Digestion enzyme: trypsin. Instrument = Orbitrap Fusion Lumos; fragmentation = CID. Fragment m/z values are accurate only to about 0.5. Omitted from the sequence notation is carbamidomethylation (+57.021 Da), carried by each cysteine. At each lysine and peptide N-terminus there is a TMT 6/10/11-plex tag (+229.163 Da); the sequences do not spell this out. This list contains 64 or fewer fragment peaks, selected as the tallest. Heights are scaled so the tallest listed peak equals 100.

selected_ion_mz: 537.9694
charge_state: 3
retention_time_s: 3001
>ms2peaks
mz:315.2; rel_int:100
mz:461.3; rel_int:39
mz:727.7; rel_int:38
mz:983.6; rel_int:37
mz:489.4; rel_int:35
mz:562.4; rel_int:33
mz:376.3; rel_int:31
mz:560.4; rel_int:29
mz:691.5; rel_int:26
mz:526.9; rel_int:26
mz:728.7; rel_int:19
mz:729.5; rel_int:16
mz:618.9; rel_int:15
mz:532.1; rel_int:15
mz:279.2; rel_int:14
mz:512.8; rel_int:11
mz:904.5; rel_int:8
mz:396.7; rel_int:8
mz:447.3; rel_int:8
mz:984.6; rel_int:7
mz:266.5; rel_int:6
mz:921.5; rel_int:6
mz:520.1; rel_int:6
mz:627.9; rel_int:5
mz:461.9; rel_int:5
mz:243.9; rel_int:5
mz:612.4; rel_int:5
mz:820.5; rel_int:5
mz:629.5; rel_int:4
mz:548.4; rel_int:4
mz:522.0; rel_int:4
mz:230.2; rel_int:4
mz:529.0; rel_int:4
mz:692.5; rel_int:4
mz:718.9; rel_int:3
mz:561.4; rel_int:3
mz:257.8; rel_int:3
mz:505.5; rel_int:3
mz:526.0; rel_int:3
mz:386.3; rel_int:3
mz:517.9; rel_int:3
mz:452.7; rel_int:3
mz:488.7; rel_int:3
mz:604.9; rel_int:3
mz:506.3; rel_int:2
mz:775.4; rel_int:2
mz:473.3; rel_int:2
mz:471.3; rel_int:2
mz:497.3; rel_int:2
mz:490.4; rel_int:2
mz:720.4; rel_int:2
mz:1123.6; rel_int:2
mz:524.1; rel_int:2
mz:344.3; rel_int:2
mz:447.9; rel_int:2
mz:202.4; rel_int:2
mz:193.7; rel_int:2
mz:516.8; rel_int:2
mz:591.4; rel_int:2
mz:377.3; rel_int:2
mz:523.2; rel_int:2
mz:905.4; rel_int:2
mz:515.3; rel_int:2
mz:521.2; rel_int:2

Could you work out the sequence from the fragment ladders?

The neutral mass is 1610.886 Da for the 3+ precursor at m/z 537.9694.

From the C-terminus, the y series, with water plus one proton (19.018) as its origin:
y1 376.3: +357.3 = K(+229.16)
y2 489.4: +113.1 = L/I
y3 560.4: +71.0 = A
y4 691.5: +131.1 = M
y5 820.5: +129.0 = E
y6 983.6: +163.1 = Y
Remainder from the last y ion to MH+: 628.3 = a gap, not read here

With a proton (1.007) as the starting point, the b ladder from the N-terminus reads:
b1 386.3: +385.3 = R with the terminal +229.16
b3 629.5: +243.2 = a gap that may be D + Q, or E + N, or G + W, or R + S (this step gives no order)
b5 921.5: +292.0 = a gap that may be E + Y (this step gives no order)
b7 1123.6: +202.1 = a gap that may be A + M, or D + S, or T + T (this step gives no order)
The last b ion falls 470.3 short of MH+ minus water, which corresponds to a gap that may be K(+229.16) + L/I (this step gives no order)

Combined: R[243.2]YEMALK. These steps give only the mass of each gap. L = Leu or Ile.

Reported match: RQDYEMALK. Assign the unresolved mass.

QD weighs 243.086, for the gap of 243.2.
The whole peptide comes to 1610.886 Da, against 1610.886 measured.

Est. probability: 0.99
Annotation: 315.2 [b3^2+], 461.3 [b5^2+], 983.6 [y6], 489.4 [y2], 562.4 [b7^2+], 376.3 [y1], 560.4 [y3], 691.5 [y4], 526.9 [b6^2+], 618.9 [b8^2+], 532.1 [precursor-18^3+], 904.5 [b5-17], 396.7 [b4^2+], 984.6 [y6 isotope], 921.5 [b5], 612.4 [b3-17], 820.5 [y5], 629.5 [b3], 692.5 [y4 isotope], 561.4 [y3 isotope], 257.8 [b2^2+], 386.3 [b1], 517.9 [b6-18^2+], 604.9 [y8-18^2+], 775.4 [b4-17], 497.3 [b2-17], 490.4 [y2 isotope], 1123.6 [b7], 377.3 [y1 isotope], 905.4 [b5-17 isotope]